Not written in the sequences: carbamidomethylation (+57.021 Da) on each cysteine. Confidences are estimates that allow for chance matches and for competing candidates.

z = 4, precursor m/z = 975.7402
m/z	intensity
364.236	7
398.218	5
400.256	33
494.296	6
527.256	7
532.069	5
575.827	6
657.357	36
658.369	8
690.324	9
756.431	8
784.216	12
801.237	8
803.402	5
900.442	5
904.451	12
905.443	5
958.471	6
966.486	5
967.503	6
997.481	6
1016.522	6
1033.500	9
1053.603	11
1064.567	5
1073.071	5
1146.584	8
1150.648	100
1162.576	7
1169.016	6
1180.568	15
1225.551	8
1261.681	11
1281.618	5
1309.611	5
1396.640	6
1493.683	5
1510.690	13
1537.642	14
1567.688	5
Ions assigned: 690.324 = y5 | 803.402 = y6 | 904.451 = y7 | 1033.500 = y8 | 1180.568 = y9 | 1309.611 = y10 | 1396.640 = y11 | 1510.690 = y12 | 398.218 = b3 | 527.256 = b4 | 1493.683 = y12-17 | 966.486 = b8-17
Putative peptide: FLHENQLTHTDLKPENILFVNSEFETLYNEHK
Certainty: fairly confident, 90%
Mods: none | Calculated mass: 3898.9166 Da | Share of listed intensity explained: 22% | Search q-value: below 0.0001 | Source protein: Dual specificity protein kinase CLK3 (CLK3, P49761) | Species: Homo sapiens | Precursor neutral mass: 3898.932 Da | Order not fixed by the main ion series: F1-H3, N5-V20, Y28-K32

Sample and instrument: Biological source: Homo sapiens. Sample conditions: material: anti-Flag immunoprecipitate from whole-cell lysate; extract: Flag affinity pull-down, SDS-PAGE gel bands. Proteins were proteolysed with trypsin. The fragmentation method was HCD, and the measurements were made on Q Exactive HF.